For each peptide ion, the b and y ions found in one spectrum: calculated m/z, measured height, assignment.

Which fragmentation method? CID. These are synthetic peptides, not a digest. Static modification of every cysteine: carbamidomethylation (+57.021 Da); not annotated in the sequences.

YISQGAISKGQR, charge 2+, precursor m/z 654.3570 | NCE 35
277.155	80 <b2>
360.199	140 <y3>
364.187	20 <b3>
408.738	50 <y8(2+)>
472.767	80 <y9(2+)>
488.294	110 <y4>
492.245	20 <b4>
516.283	999 <y10(2+)>
549.267	30 <b5>
567.301	20 <b11(2+)>
572.825	140 <y11(2+)>
575.326	330 <y5>
620.304	40 <b6>
688.410	190 <y6>
733.388	40 <b7>
759.447	80 <y7>
816.469	360 <y8>
820.420	20 <b8>
944.527	90 <y9>
948.515	10 <b9>
1005.536	10 <b10>
1031.559	350 <y10>
1133.595	40 <b11>

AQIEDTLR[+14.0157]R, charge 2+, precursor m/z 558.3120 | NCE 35
175.119	360 <y1>
200.103	629 <b2>
280.187	999 <y4(2+)>
313.187	220 <b3>
337.701	619 <y5(2+)>
345.236	30 <y2>
402.222	110 <y6(2+)>
442.230	170 <b4>
458.320	490 <y3>
471.256	90 <b8(2+)>
522.793	220 <y8(2+)>
658.304	150 <b6>
674.394	230 <y5>
771.388	70 <b7>
803.437	120 <y6>
916.521	130 <y7>
941.505	739 <b8>

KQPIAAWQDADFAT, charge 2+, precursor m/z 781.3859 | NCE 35
257.161	30 <b2>
338.171	20 <y3>
453.198	10 <y4>
467.298	130 <b4>
519.772	70 <b9(2+)>
524.235	10 <y5>
538.335	150 <b5>
609.372	290 <b6>
612.804	80 <b11(2+)>
639.262	40 <y6>
686.338	230 <b12(2+)>
721.857	999 <b13(2+)>
767.321	160 <y7>
795.451	270 <b7>
923.510	160 <b8>
953.400	270 <y8>
1024.437	100 <y9>
1038.537	80 <b9>
1095.474	130 <y10>
1109.574	120 <b10>
1224.601	210 <b11>
1305.611	220 <y12>
1371.669	100 <b12>

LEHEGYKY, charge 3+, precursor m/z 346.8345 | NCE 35
182.081	158 <y1>
190.600	21 <b3(2+)>
243.134	32 <b2>
255.121	21 <b4(2+)>
310.176	63 <y2>
330.155	42 <y5(2+)>
380.193	126 <b3>
398.685	158 <y6(2+)>
429.211	53 <b7(2+)>
463.206	999 <y7(2+)>
473.239	32 <y3>
530.261	63 <y4>
659.304	63 <y5>
729.320	21 <b6>

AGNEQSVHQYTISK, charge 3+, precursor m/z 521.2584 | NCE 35
234.145	20 <y2>
243.109	40 <b3>
370.203	20 <y6(2+)>
372.151	110 <b4>
412.188	10 <b8(2+)>
438.732	290 <y7(2+)>
448.277	30 <y4>
488.267	80 <y8(2+)>
500.210	90 <b5>
531.783	440 <y9(2+)>
587.242	270 <b6>
595.812	460 <y10(2+)>
608.273	20 <b11(2+)>
611.340	20 <y5>
660.333	490 <y11(2+)>
664.815	10 <b12(2+)>
686.310	20 <b7>
708.331	20 <b13(2+)>
717.355	999 <y12(2+)>
739.398	50 <y6>
745.865	340 <y13(2+)>
876.457	20 <y7>

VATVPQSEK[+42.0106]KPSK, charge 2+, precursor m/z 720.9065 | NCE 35
272.160	40 <b3>
331.198	70 <y3>
371.229	30 <b4>
459.293	30 <y4>
535.796	539 <y9(2+)>
585.330	70 <y10(2+)>
629.398	50 <y5>
635.854	120 <y11(2+)>
671.372	50 <y12(2+)>
758.441	20 <y6>
845.473	60 <y7>
973.531	20 <y8>
982.520	10 <b9>
1070.584	999 <y9>
1110.615	50 <b10>
1169.652	20 <y10>

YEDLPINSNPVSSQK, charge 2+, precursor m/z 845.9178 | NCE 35
293.113	40 <b2>
362.203	20 <y3>
408.140	260 <b3>
449.235	50 <y4>
521.224	130 <b4>
585.809	150 <y11(2+)>
618.277	20 <b5>
642.351	70 <y12(2+)>
645.357	110 <y6>
699.865	20 <y13(2+)>
731.361	50 <b6>
759.400	60 <y7>
932.436	20 <b8>
960.474	170 <y9>
1046.479	30 <b9>
1073.559	30 <y10>
1170.611	999 <y11>
1242.600	30 <b11>
1283.695	20 <y12>
1329.632	20 <b12>
1398.722	30 <y13>

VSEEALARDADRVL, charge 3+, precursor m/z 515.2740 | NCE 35
187.108	70 <b2>
287.171	30 <y5(2+)>
387.271	30 <y3>
422.735	50 <y7(2+)>
428.730	110 <b8(2+)>
445.193	30 <b4>
458.254	180 <y8(2+)>
486.243	60 <b9(2+)>
502.298	50 <y4>
550.315	200 <y10(2+)>
573.336	30 <y5>
614.836	320 <y11(2+)>
629.314	20 <b6>
679.357	789 <y12(2+)>
688.362	90 <y6>
706.860	60 <b13(2+)>
722.873	999 <y13(2+)>

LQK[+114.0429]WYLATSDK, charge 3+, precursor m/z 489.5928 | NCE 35
175.090	30 <y3(2+)>
225.613	10 <y4(2+)>
242.150	80 <b2>
242.648	30 <b3(2+)>
261.132	50 <y5(2+)>
262.140	10 <y2>
317.674	120 <y6(2+)>
335.687	120 <b4(2+)>
349.172	80 <y3>
399.206	100 <y7(2+)>
417.219	470 <b5(2+)>
450.219	450 <y4>
473.761	999 <b6(2+)>
484.288	20 <b3>
509.279	300 <b7(2+)>
521.257	709 <y5>
559.803	70 <b8(2+)>
603.319	20 <b9(2+)>
613.314	150 <y9(2+)>
634.341	320 <y6>
660.833	30 <b10(2+)>
670.367	80 <b4>
677.344	140 <y10(2+)>
797.404	50 <y7>
833.430	110 <b5>
946.515	30 <b6>

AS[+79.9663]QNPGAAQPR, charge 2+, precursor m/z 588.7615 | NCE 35
175.119	30 <y1>
272.172	529 <y2>
348.693	60 <y7(2+)>
367.101	10 <b3>
400.230	320 <y3>
405.714	20 <y8(2+)>
469.744	70 <y9(2+)>
471.267	270 <y4>
481.144	360 <b4>
542.305	90 <y5>
553.243	30 <y10(2+)>
578.197	30 <b5>
599.326	70 <y6>
635.219	30 <b6>
696.379	999 <y7>
706.256	80 <b7>
777.293	80 <b8>
810.422	130 <y8>
905.351	250 <b9>
1002.404	10 <b10>

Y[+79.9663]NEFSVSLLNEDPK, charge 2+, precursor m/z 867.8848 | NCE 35
244.166	20 <y2>
358.080	200 <b2>
359.193	80 <y3>
458.243	20 <y8(2+)>
487.122	150 <b3>
488.235	80 <y4>
602.278	360 <y5>
624.827	130 <y11(2+)>
634.191	130 <b4>
689.348	40 <y12(2+)>
715.362	260 <y6>
721.223	80 <b5>
746.370	70 <y13(2+)>
820.291	270 <b6>
828.446	250 <y7>
907.323	70 <b7>
915.478	999 <y8>
1014.547	250 <y9>
1020.407	110 <b8>
1101.579	480 <y10>
1133.491	150 <b9>
1247.534	70 <b10>
1248.647	280 <y11>
1376.577	90 <b11>
1377.690	120 <y12>
1491.733	250 <y13>
1588.657	30 <b13>

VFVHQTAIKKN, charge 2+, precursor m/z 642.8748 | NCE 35
247.144	62 <b2>
261.156	62 <y2>
287.190	42 <y5(2+)>
337.713	42 <y6(2+)>
346.213	42 <b3>
389.251	146 <y3>
470.272	603 <y8(2+)>
483.271	104 <b4>
502.335	83 <y4>
512.801	104 <b9(2+)>
519.806	437 <y9(2+)>
573.372	166 <y5>
576.848	999 <b10(2+)>
593.341	375 <y10(2+)>
611.330	812 <b5>
674.420	125 <y6>
712.378	104 <b6>
783.415	270 <b7>
802.478	104 <y7>
896.499	583 <b8>
939.537	166 <y8>
1024.594	354 <b9>
1038.605	125 <y9>
1152.689	21 <b10>

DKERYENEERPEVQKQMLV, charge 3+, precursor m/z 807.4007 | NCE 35
373.172	40 <b3>
490.269	20 <y4>
529.273	20 <b4>
597.257	20 <b9(2+)>
614.348	30 <y10(2+)>
618.364	40 <y5>
675.308	290 <b10(2+)>
678.869	110 <y11(2+)>
692.336	80 <b5>
723.834	50 <b11(2+)>
743.390	270 <y12(2+)>
746.423	30 <y6>
788.355	230 <b12(2+)>
821.379	50 <b6>
837.890	270 <b13(2+)>
845.491	40 <y7>
901.919	999 <b14(2+)>
935.422	20 <b7>
946.465	20 <y15(2+)>
965.966	659 <b15(2+)>
974.534	60 <y8>
1024.515	60 <y16(2+)>
1029.996	310 <b16(2+)>
1064.464	180 <b8>
1071.587	40 <y9>
1089.036	10 <y17(2+)>
1095.516	120 <b17(2+)>
1193.507	40 <b9>